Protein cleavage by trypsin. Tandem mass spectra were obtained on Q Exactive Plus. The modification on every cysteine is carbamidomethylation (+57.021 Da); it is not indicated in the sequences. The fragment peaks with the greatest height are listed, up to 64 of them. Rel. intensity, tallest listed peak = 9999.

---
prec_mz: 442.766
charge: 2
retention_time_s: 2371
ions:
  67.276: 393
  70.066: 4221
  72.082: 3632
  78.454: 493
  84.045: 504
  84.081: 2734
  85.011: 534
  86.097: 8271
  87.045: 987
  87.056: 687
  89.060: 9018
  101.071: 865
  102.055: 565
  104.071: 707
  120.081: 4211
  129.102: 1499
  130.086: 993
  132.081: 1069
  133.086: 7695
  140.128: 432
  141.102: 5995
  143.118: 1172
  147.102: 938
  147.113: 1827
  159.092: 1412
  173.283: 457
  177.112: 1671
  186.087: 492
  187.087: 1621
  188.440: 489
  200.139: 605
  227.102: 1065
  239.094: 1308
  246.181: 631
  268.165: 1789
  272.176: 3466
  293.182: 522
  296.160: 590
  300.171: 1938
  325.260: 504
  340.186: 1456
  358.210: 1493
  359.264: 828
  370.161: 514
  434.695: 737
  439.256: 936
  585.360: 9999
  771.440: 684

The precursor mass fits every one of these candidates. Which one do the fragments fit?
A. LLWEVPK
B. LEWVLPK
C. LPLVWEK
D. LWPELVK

The answer is LWPELVK, option D. Matched b and y ions by option: 2 for A, 2 for B, 2 for C and 7 for D.

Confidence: high, 95%
Peak identities:
m/z 147.11: y1 +K
m/z 246.18: y2 +V
m/z 359.26: y3 +L
m/z 585.36: y5 +PE
m/z 293.18: y5(2+)
m/z 771.44: y6 +W
m/z 300.17: b2 +LW
m/z 129.10: y1-18
m/z 130.09: y1-17
m/z 272.18: a2
m/z 227.10: internal PE
m/z 340.19: internal PEL
m/z 439.26: internal PELV
m/z 70.07: Imm-P
m/z 72.08: Imm-V
m/z 84.05: Imm-E-18
m/z 84.08: Imm-K-17
m/z 86.10: Imm-L/I
m/z 102.06: Imm-E
m/z 159.09: Imm-W